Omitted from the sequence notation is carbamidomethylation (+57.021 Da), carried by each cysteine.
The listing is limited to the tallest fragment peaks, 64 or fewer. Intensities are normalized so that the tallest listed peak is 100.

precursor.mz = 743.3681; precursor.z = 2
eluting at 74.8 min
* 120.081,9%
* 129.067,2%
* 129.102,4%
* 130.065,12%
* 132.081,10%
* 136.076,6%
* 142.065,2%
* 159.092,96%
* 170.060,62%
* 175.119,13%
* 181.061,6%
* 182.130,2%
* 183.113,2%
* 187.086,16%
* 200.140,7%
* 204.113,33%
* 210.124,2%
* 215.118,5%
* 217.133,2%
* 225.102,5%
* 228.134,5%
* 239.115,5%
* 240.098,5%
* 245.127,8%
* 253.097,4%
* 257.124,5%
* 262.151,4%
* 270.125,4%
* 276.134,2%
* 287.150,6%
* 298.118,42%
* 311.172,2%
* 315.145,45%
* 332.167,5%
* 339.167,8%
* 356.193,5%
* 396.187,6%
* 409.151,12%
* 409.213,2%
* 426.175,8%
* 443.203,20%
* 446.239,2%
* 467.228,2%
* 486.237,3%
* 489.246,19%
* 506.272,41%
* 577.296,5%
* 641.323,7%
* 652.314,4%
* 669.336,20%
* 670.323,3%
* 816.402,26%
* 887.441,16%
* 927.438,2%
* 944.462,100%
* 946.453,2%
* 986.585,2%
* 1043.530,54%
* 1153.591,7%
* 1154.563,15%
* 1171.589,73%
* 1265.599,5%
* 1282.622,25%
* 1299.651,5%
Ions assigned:
- y8, 944.462
- imm(W), 159.092
- y10, 1171.589
- y9, 1043.530
- b2, 315.145
- b2-NH3, 298.118
- y4, 506.272
- y6, 816.402
- y11-NH3, 1282.622
- b3, 443.203
- y5, 669.336
- y4-NH3, 489.246
- y7, 887.441
- y10-NH3, 1154.563
- y1, 175.119
- imm(F), 120.081
- y2-NH3, 245.127
- b3-NH3, 426.175
- y11-H2O²⁺, 641.323
- int QV-CO, 200.140
- a2, 287.150
- imm(Y), 136.076
- int QV, 228.134
- int QQV, 356.193
- y11, 1299.651
- int QQ, 257.124
- y10-H2O²⁺, 577.296
- y2, 262.151
- b6-H2O, 652.314
- b6, 670.323
- y8-NH3, 927.438
- int GA, 129.067
- int GAF, 276.134
Candidate peptides:
1. WQQVGAFYPFSR [near certain]
Precursor error: +1.1 ppm
Share of listed intensity explained: 75%
Bonds covered: 10 of 11
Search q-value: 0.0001
Protein: Maltase (DPMN_083432, A0A9D3Y8W0)
Observed mass: 1484.722 Da
Stretches of unproven order: P9-F10

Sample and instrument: The sample was prepared from Dreissena polymorpha. Enzyme used for proteolysis: trypsin. Analysis was carried out on Q Exactive HF.